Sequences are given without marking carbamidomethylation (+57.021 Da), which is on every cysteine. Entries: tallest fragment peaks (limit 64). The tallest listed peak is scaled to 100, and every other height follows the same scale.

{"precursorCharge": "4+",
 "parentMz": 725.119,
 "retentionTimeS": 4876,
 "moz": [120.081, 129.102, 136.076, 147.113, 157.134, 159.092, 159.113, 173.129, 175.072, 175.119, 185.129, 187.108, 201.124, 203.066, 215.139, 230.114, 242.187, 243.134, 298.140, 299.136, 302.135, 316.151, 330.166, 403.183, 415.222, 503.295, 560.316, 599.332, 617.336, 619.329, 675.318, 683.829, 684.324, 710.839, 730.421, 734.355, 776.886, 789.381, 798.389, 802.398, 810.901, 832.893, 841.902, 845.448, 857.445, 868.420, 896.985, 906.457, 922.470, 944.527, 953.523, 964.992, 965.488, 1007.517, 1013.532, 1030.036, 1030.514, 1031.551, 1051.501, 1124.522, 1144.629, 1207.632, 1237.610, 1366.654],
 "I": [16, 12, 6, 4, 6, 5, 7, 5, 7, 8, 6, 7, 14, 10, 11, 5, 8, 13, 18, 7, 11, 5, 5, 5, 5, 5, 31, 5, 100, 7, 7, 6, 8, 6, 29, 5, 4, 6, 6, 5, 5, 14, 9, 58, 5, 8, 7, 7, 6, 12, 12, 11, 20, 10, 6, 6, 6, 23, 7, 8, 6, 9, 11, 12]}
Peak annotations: AL-28 internal (157.134), SV-28 internal (159.113), SI-28 internal (173.129), a2 (175.072), y1 (175.119), AL internal (185.129), SV internal (187.108), SI internal (201.124), b2 (203.066), LE-28 internal (215.139), TQ internal (230.114), LE internal (243.134), b3-18 (298.140), SVD internal (302.135), b3 (316.151), b4 (403.183), LSVD internal (415.222), y4 (503.295), y5 (560.316), y6-18 (599.332), y6 (617.336), b12-17(2+) (675.318), b12(2+) (683.829), y7 (730.421), b13(2+) (734.355), b14-18(2+) (789.381), b14(2+) (798.389), b15-18(2+) (832.893), b15(2+) (841.902), y8 (845.448), b16-18(2+) (868.420), y9 (944.527), y10-18 (1013.532), y10 (1031.551), b10 (1124.522), y11 (1144.629), b11 (1237.610), b12 (1366.654)
Best hit: DSISQDIDHILETQSALSVDLGGTNLR (firm)
Formula: C121H201N35O47 | Intensity explained: 71% | Bond coverage: 18 of 26

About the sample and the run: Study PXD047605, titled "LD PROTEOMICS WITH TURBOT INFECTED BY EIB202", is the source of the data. This sample is of Scophthalmus maximus origin. Sample conditions: material: liver lipid droplets; time: 48 hours post-injection; treatment: PBS injection (control). Protease used: trypsin. Note that the data were acquired on Q Exactive HF with HCD fragmentation.